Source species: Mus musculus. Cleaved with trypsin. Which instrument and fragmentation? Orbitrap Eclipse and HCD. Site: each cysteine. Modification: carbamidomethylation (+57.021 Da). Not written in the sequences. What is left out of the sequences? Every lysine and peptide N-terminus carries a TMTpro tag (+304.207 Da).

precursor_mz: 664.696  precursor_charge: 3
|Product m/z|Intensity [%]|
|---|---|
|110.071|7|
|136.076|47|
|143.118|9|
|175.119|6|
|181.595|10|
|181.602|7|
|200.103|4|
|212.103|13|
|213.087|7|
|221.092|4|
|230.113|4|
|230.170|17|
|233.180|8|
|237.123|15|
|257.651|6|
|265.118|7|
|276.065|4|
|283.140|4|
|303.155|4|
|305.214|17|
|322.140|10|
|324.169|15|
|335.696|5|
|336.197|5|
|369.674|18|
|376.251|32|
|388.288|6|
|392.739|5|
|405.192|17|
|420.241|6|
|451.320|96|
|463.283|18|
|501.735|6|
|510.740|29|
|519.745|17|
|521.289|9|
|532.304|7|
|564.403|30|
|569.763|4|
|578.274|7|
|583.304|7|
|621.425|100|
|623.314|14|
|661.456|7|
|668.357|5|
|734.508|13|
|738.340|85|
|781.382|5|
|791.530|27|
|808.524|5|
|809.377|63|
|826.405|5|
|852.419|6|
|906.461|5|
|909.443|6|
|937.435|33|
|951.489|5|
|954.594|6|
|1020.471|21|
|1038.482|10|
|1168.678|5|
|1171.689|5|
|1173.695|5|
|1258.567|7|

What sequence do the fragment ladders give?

Since the precursor at m/z 664.696 has charge 3+, its neutral mass is 1991.066 Da.

Take water plus a proton (19.018) as the start and read the y series from the C-terminus:
y1 451.320: +432.302 = K(+304.21)
y2 564.403: +113.083 = L/I
y3 621.425: +57.022 = G
y4 734.508: +113.083 = L/I
y5 791.530: +57.022 = G
y6 954.594: +163.064 = Y
Going from the last y ion to the whole peptide (MH+): 1037.48 = residues not identified by this step

Starting from a proton (1.007), the b series reads from the N-terminus:
b1 376.251: +375.244 = A with the terminal +304.21
b2 463.283: +87.032 = S
b3 623.314: +160.031 = C(+57.02)
b4 738.340: +115.026 = D
b5 809.377: +71.037 = A
b6 937.435: +128.058 = Q
b7 1038.482: +101.047 = T
b9 1258.567: +220.085 = possibly G + Y (order not shown)

Match: ASCDAQTYGIGLK, calculated mass 1991.064 Da. These steps cannot tell L from I.

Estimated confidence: 99%
Peaks accounted for: 136.076 [imm. Y], 200.103 [internal AQ], 212.103 [internal QT-H2O], 221.092 [internal YG], 230.113 [internal QT], 237.123 [internal TY-CO], 265.118 [internal TY], 276.065 [internal CD], 305.214 [whole tag], 322.140 [internal TYG], 376.251 [b1+], 451.320 [y1+], 463.283 [b2+], 564.403 [y2+], 621.425 [y3+], 623.314 [b3+], 734.508 [y4+], 738.340 [b4+], 781.382 [a5+], 791.530 [y5+], 809.377 [b5+], 909.443 [a6+], 937.435 [b6+], 954.594 [y6+], 1020.471 [b7-H2O+], 1038.482 [b7+], 1258.567 [b9+]